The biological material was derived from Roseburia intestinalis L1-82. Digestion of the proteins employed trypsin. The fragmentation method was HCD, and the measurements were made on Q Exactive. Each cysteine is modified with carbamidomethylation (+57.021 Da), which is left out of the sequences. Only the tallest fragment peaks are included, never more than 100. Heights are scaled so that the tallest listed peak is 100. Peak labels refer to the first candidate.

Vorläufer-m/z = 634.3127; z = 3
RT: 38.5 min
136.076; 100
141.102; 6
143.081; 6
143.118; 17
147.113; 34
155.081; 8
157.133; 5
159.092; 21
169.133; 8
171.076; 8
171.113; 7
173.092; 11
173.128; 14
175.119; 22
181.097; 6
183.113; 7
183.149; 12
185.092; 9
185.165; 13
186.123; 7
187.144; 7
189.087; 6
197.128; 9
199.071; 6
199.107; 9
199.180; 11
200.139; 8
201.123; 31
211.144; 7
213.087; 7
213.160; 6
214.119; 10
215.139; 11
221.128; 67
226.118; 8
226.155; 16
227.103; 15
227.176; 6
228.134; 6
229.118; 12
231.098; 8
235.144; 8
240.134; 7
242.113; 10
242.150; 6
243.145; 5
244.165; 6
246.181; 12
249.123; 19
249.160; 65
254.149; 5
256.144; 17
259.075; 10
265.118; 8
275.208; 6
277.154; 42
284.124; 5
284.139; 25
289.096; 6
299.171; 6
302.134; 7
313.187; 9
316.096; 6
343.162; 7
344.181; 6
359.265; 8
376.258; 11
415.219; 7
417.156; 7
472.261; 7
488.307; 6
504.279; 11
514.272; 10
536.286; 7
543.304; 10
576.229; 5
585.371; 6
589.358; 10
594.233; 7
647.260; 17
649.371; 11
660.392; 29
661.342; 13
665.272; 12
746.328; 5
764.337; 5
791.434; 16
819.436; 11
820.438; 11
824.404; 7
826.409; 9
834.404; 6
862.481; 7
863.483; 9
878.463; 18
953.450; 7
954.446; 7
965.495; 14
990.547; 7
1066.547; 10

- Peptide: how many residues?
  Residues: 19.

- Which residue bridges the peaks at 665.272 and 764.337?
  The gap comes to 99.065. The residue that fits is valine (V), residue mass 99.068.

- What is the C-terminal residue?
  Lysine (K).

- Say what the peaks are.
  147.113  y1
246.181  y2
359.265  y3
488.307  y4
589.358  y5
660.392  y6
791.434  y7
878.463  y8
965.495  y9
1066.547  y10
249.123  b2
594.233  b6
665.272  b7
764.337  b8
576.229  b6-H2O
647.260  b7-H2O
746.328  b8-H2O
221.128  a2
242.150  internal AAV
284.124  internal ATE-H2O
289.096  internal CGA
299.171  internal GAAV
302.134  internal ATE
313.187  internal AAVA
344.181  internal TEL
415.219  internal ATEL

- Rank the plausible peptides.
  #1 TFGCGAAVATSSMATELVK (99%)

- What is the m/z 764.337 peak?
  Peak m/z 764.337 -> b8: the first 8 residues (TFGCGAAV), charge 1+.